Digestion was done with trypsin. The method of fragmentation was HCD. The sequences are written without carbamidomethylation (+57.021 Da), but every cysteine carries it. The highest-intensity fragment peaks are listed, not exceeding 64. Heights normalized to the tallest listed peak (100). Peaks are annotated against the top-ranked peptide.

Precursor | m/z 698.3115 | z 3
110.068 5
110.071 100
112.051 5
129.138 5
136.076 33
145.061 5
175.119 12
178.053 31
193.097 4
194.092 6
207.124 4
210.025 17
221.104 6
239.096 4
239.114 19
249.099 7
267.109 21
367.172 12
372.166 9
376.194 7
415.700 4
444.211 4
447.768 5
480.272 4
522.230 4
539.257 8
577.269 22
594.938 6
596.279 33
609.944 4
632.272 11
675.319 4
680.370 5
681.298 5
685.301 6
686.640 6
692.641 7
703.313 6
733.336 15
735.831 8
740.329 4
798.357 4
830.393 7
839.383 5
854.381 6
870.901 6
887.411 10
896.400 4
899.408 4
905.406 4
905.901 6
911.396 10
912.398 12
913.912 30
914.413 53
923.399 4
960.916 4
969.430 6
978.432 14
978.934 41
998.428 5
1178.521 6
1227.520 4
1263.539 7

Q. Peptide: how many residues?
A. 20 amino acid residues.

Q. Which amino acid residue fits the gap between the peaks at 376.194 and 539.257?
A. The gap equals 163.063 and corresponds to tyrosine (Y), which has a residue mass of 163.063.

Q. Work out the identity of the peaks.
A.
- 175.119: y1
- 376.194: y4
- 539.257: y5
- 596.279: y6
- 733.336: y7
- 367.172: y7++
- 830.393: y8
- 415.700: y8++
- 887.411: y9
- 444.211: y9++
- 913.912: y18++
- 978.432: y19++
- 267.109: b2
- 522.230: b10++
- 1263.539: b12
- 632.272: b12++
- 905.406: y18-NH3++
- 969.430: y19-H2O++
- 249.099: b2-H2O
- 239.114: a2
- 692.641: p-NH3+++
- 145.061: internal SG
- 110.071: immonium H
- 136.076: immonium Y
- 905.901: y18-NH3++ M+1
- 914.413: y18++ M+1

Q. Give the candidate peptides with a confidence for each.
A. HESGSRQSSSYGPHGYGSGR
Probability: 99%
Other candidates: none in contention

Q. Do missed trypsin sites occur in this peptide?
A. missed=1; after R6.

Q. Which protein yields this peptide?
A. Hornerin (HRNR, Q86YZ3, Homo sapiens), residues 548 to 567.

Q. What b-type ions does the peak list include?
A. b2, b10 and b12.

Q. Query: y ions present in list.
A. y1, y4, y5, y6, y7, y8, y9, y18 and y19.